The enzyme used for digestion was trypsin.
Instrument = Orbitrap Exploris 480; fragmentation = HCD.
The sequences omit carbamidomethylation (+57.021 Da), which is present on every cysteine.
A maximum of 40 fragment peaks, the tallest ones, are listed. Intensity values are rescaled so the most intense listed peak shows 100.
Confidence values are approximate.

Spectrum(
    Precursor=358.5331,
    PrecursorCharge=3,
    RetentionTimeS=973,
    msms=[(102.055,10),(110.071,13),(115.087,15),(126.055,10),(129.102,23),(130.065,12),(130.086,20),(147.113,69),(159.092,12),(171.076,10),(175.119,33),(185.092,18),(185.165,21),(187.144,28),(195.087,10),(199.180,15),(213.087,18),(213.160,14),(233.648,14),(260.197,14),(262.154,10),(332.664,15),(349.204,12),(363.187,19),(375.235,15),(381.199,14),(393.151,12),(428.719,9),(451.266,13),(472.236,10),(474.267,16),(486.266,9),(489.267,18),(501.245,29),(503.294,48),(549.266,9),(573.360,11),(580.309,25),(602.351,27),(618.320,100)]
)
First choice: RHSIEYLR
Assignment confidence: probable
Other contenders: none close
Modified residues: none; Formula: C47H76N16O13; Precursor error: -0.3 ppm; Backbone bonds with an ion: 4 of 7; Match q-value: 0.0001; Precursor neutral mass: 1072.577 Da
Peak identities: Imm-E 102.055 | Imm-H 110.071 | y1 175.119 | b3-H2O 363.187 | b3 381.199 | y3 451.266 | y4 580.309